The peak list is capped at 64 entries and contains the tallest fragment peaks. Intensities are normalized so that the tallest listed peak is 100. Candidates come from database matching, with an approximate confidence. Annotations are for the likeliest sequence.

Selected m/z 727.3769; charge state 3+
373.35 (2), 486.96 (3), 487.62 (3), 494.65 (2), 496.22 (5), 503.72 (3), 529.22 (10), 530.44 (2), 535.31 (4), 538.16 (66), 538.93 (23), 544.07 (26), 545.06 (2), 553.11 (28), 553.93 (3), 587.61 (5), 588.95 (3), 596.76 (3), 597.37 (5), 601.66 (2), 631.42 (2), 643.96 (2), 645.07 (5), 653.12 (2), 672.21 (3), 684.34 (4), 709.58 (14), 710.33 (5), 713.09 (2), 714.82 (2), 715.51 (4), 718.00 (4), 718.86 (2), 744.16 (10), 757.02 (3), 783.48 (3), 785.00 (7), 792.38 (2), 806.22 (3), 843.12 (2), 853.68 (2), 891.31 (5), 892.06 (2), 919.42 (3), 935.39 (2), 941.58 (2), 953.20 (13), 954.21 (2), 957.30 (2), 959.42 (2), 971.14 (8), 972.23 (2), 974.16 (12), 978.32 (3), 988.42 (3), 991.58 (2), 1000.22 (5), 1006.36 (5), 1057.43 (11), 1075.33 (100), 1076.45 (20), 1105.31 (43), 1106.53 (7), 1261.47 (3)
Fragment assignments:
| m/z | ion |
|---|---|
| 496.22 | y4 |
| 744.16 | y6 +FT |
| 978.32 | y8 +SF |
| 1075.33 | y9 +P |
| 538.16 | y9++ |
| 587.61 | y10++ +V |
| 1261.47 | y11 +S |
| 631.42 | y11++ |
| 806.22 | b7 |
| 919.42 | b8 +I |
| 1006.36 | b9 +S |
| 503.72 | b9++ |
| 1105.31 | b10 +V |
| 553.11 | b10++ |
| 1057.43 | y9-H2O |
| 988.42 | b9-H2O |
| 544.07 | b10-H2O++ |
| 529.22 | b5-H2O or y9-H2O++ |
| 1076.45 | y9 iso1 |
Assignment: K[Label:13C(6)]PVTDC[Carbamidomethyl]VISVPSFFTDAER[Label:13C(6)], 99%
Modifications: a heavy SILAC label on K1, carbamidomethylation on C6 and a heavy SILAC label on R19
Cleavages seen: 7 of 18
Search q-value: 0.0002
Protein: Heat shock protein 105 kDa (Hsph1, Q61699)
Species: Mus musculus
Precursor neutral mass: 2179.109 Da

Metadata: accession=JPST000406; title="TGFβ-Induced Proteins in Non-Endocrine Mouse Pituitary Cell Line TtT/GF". Organism of origin: Mus musculus. The sample: strain: TtT/GF; material: cultured cells; silac mix: vehicle (light) and TGFβ (heavy); fraction: fraction 5. The protease here was trypsin. MS used: LTQ Orbitrap. Fragment tolerance: 0.5 m/z.